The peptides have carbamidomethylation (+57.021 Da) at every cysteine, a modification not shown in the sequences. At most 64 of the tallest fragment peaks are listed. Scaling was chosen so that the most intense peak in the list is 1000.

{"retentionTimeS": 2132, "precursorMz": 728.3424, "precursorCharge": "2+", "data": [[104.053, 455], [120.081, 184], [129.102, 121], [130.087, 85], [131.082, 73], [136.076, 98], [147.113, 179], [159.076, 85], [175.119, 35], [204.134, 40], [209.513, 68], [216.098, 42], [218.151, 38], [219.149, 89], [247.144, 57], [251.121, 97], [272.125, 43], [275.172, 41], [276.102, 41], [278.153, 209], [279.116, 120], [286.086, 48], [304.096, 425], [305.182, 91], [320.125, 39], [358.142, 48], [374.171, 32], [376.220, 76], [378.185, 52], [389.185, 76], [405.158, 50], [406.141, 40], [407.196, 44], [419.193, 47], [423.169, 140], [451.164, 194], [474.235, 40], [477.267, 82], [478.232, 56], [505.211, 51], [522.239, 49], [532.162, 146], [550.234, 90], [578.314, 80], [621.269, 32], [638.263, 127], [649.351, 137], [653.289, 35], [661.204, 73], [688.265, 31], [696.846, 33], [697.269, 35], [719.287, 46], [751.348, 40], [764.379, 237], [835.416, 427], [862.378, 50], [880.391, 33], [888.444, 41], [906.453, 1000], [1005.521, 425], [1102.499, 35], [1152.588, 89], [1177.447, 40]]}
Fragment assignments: 906.453 -> y10, 104.053 -> imm(M), 835.416 -> y9, 304.096 -> b3, 1005.521 -> y11, 764.379 -> y8, 451.164 -> b4, 120.081 -> imm(F), 147.113 -> y1, 423.169 -> a4, 649.351 -> y7, 129.102 -> y1-H2O, 279.116 -> int. MF, 251.121 -> int. MF-CO, 305.182 -> y3, 550.234 -> b5, 219.149 -> int. FV-CO, 1152.588 -> y12, 159.076 -> int. AS, 130.087 -> y1-NH3, 477.267 -> y5, 578.314 -> y6, 376.220 -> y4, 131.082 -> int. AS-CO, 247.144 -> int. FV, 378.185 -> int. MFV, 522.239 -> a5, 286.086 -> b3-H2O, 276.102 -> a3, 888.444 -> y10-H2O, 218.151 -> y2, 621.269 -> b6
Sequences that fit:
  GDMFVAADATTASAK [99%]
Modified residues: none; Precursor mass error: -0.6 ppm; Matched intensity: 75%; Bond coverage: 12 of 14; Protein's organism: Cupriavidus necator; Neutral mass: 1454.670 Da; Residues whose order the peaks leave open: G1-M3

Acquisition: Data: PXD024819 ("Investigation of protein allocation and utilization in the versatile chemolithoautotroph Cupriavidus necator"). Taxonomy: Cupriavidus necator H16. The sample: strain: H16 (DSM 428); genome: GCA_000009285.2; material: whole cells; setting: chemostat steady state; medium: minimal medium, ammonium limitation (fructose carbon source); dilution rate: 0.20 per hour. The peptides result from digestion with trypsin. Instrument: Q Exactive HF, HCD.